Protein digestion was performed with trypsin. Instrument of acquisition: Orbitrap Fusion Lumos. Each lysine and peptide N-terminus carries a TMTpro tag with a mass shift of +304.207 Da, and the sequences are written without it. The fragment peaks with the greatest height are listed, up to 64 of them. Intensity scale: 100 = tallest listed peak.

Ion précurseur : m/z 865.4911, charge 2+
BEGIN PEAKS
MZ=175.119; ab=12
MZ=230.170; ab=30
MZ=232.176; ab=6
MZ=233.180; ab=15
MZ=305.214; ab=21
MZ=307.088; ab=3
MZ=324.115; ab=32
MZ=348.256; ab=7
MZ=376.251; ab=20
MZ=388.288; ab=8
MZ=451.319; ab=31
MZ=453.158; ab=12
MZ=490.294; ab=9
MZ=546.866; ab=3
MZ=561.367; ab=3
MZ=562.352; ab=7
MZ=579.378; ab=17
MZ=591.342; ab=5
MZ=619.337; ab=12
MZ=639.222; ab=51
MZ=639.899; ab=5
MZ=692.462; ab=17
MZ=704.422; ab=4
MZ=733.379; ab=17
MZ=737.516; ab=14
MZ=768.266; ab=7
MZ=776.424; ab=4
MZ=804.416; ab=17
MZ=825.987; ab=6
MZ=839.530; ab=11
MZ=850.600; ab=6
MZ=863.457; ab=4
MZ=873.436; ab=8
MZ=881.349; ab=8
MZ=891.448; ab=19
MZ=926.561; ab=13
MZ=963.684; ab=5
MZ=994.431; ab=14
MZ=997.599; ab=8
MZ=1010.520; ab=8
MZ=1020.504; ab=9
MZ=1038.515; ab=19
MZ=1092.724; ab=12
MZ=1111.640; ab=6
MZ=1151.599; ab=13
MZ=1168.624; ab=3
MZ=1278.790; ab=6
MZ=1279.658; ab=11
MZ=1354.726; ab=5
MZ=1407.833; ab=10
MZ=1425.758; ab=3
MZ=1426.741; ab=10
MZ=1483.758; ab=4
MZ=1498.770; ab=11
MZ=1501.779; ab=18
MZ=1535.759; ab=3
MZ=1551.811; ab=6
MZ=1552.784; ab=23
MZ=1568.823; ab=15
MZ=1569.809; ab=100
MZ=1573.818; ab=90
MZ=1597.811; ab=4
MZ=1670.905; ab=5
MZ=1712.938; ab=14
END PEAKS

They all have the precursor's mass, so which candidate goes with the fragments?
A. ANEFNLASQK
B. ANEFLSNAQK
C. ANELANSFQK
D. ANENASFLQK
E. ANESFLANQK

Option D. The b and y ions that match come to 9 for A, 9 for B, 9 for C, 17 for D and 9 for E.

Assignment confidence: high
What each peak is: 305.21 = whole tag; 348.26 = a1; 376.25 = b1; 451.32 = y1; 490.29 = b2; 561.37 = y2-H2O; 562.35 = y2-NH3; 579.38 = y2; 591.34 = a3; 619.34 = b3; 692.46 = y3; 733.38 = b4; 776.42 = a5; 804.42 = b5; 839.53 = y4; 863.46 = a6; 873.44 = b6-H2O; 891.45 = b6; 926.56 = y5; 997.60 = y6; 1010.52 = a7; 1020.50 = b7-H2O; 1038.52 = b7; 1111.64 = y7; 1151.60 = b8; 1279.66 = b9; 1354.73 = y9